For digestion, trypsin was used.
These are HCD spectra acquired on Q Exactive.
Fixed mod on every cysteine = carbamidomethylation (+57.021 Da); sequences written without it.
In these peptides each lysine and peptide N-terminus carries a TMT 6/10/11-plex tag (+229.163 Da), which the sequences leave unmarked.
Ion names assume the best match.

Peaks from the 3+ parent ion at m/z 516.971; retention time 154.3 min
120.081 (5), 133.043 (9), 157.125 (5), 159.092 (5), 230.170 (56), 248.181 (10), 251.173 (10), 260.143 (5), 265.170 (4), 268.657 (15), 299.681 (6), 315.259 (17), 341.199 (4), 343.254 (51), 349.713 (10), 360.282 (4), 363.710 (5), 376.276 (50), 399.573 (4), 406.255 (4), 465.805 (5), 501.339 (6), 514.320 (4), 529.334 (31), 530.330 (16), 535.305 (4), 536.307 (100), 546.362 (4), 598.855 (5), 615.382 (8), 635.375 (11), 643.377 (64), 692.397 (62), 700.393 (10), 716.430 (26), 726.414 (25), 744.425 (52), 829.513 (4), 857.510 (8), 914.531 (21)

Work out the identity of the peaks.
y1 +K 376.276 | y2 +C 536.307 | y2++ 268.657 | y3 +V 635.375 | y4 +G 692.397 | b1 +L 343.254 | b2 +W 529.334 | b3 +N 643.377 | b4 +T 744.425 | b5 +L 857.510 | b6 +G 914.531 | y2-NH3++ 260.143 | b4-H2O 726.414 | a1 315.259 | a2 501.339 | a3 615.382 | a4 716.430 | a5 829.513 | imm C(cam) 133.043 | imm W 159.092 | intact tag 230.170

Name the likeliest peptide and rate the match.
LWNTLGVCK, probability 0.99